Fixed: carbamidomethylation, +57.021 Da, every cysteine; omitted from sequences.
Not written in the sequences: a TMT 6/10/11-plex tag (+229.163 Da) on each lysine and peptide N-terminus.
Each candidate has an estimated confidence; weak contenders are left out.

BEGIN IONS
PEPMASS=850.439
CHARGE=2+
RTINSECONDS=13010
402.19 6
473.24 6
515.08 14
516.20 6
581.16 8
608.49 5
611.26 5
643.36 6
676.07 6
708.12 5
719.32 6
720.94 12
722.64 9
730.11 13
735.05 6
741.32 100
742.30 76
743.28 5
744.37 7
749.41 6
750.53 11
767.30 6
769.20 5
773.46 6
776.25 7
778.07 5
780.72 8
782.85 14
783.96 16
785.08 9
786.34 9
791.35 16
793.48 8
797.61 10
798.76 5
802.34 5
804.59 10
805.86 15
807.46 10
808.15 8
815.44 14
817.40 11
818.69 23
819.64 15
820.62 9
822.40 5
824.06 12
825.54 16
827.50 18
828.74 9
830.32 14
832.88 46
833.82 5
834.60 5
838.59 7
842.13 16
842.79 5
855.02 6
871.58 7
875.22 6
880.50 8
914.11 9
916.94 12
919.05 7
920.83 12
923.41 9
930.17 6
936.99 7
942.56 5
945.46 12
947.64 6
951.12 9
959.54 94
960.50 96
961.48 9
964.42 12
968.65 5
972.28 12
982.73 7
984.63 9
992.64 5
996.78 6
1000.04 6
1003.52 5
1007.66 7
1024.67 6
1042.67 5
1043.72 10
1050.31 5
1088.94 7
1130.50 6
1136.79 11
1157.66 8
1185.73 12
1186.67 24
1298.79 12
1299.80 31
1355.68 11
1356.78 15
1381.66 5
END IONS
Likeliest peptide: LENYPIPELGPND
Match confidence: 40%
Alternative assignments: other - 60%
Measured neutral mass: 1698.863 Da
Ion assignments: 402.19: y4, 515.08: y5, 516.20: y5 M+1, 741.32: y7, 749.41: b4, 942.56: b6-NH3, 959.54: b6, 1157.66: a8, 1185.73: b8, 1298.79: b9, 1355.68: b10

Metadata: The biological material was derived from Rattus norvegicus. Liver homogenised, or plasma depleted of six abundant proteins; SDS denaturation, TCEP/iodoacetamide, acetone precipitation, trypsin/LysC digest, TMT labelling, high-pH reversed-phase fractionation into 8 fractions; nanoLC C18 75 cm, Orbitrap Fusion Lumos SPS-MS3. The sample: strain: Han Wistar (RjHan:WI); time: 12 weeks on diet; diet: CDAA and CSAA animals mixed in one TMT plex. Cleaved with trypsin. The measurements used Orbitrap Fusion Lumos as the mass spectrometer and CID for fragmentation. MS2 resolution: low (0.5 m/z tolerance).